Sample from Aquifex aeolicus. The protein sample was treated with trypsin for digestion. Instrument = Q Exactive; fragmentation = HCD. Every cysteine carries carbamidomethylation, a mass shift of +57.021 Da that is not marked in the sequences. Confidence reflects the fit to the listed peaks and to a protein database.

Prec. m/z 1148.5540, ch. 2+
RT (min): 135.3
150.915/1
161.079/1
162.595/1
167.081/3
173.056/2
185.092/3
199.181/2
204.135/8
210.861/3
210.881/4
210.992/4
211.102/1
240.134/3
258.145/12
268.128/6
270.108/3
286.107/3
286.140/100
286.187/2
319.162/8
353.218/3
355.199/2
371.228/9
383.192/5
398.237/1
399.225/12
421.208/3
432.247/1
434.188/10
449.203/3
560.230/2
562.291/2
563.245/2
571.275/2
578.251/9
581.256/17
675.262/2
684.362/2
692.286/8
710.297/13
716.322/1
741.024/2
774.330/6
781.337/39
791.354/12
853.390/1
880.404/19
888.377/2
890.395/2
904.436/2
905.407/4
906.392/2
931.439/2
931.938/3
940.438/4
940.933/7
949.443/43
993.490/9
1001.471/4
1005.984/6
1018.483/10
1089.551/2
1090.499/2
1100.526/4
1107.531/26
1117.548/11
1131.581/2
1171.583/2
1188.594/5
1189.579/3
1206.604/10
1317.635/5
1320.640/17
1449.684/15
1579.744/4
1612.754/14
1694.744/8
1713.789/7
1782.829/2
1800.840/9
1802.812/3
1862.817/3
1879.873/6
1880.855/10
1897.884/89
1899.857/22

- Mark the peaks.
  y2 +GK at 204.135; y3 +D at 319.162; y4 +D at 434.188; y5 +F at 581.256; y6 +E at 710.297; y7 +A at 781.337; y8 +V at 880.404; y9 +L at 993.490; y10 +N at 1107.531; y11 +V at 1206.604; y12 +N at 1320.640; y13 +E at 1449.684; y14 +Y at 1612.754; y15 +T at 1713.789; y16 +S at 1800.840; y17 +P at 1897.884; y17^2+ at 949.443; y18^2+ +I at 1005.984; b2 +GD at 173.056; b3 +I at 286.140; b4 +I at 399.225; b7 +PST at 684.362; b10 +YEN at 1090.499; b11 +V at 1189.579; y5-18 at 563.245; y6-18 at 692.286; y11-18 at 1188.594; y16-18 at 1782.829; y17-18 at 1879.873; y17-17 at 1880.855; y17-18^2+ at 940.438; y17-17^2+ at 940.933; b3-18 at 268.128; a3 at 258.145; a4 at 371.228; int PS-18 at 167.081; int PS at 185.092; int NLVA at 398.237; int PSTY at 449.203

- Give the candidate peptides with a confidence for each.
  GDIIPSTYENVNLVAEFDDGK
Match confidence: 0.99
Lower-ranked matches: none

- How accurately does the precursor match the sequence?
  Calc. m/z 1148.5526, error +1.2 ppm.

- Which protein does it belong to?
  Putative gluconeogenesis factor (aq_778, O66974), residues 123 to 143.

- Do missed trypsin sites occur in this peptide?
  No site was missed.

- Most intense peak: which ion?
  m/z: 286.140 | Ion: b3 | Description: the first 3 residues (GDI), charge 1+